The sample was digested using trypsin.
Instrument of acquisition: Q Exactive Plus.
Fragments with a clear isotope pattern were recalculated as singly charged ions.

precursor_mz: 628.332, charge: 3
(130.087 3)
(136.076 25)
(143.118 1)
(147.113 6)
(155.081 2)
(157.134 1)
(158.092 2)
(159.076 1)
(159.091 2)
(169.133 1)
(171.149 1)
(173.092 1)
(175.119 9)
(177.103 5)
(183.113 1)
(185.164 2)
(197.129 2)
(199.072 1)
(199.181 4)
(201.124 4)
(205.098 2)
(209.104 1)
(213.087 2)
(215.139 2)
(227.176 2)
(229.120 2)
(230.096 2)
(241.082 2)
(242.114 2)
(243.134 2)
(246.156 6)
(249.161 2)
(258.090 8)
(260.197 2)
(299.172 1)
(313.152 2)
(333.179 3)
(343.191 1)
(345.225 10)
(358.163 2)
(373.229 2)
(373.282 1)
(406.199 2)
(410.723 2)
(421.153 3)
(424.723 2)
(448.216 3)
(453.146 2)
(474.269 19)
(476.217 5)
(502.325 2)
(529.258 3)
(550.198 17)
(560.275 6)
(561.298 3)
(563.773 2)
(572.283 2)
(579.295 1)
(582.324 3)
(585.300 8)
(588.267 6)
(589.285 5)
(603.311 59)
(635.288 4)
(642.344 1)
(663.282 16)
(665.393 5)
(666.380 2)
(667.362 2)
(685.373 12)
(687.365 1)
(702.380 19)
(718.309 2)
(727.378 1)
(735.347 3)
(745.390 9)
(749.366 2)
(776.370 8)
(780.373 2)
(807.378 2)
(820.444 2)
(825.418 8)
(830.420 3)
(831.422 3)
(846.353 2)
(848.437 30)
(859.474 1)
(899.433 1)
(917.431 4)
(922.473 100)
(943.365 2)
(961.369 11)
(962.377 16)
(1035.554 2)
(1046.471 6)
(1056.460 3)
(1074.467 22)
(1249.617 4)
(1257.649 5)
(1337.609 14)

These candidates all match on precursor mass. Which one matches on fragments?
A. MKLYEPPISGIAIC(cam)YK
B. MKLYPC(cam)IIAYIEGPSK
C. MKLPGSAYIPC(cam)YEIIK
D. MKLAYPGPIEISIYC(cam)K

It is C, MKLPGSAYIPC(cam)YEIIK. Matched b and y ions by option: 4 for A, 3 for B, 13 for C and 2 for D.

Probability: 99%
Annotated peaks: y1-NH3 (130.087), immonium Y (136.076), y1 (147.113), int. PGS (242.114), y2 (260.197), int. PGSA (313.152), b7(2+) (343.191), b3 (373.229), y3 (373.282), int. YEI (406.199), int. PC(cam)Y (421.153), b8(2+) (424.723), int. C(cam)YE (453.146), int. PGSAY (476.217), y4 (502.325), int. PC(cam)YE (550.198), int. PC(cam)YEI (663.282), y5 (665.393), b7-H2O (667.362), b7 (685.373), int. PC(cam)YEII (776.370), a8 (820.444), y6 (825.418), b8-H2O (830.420), b8-NH3 (831.422), b8 (848.437), y7 (922.473), y8 (1035.554)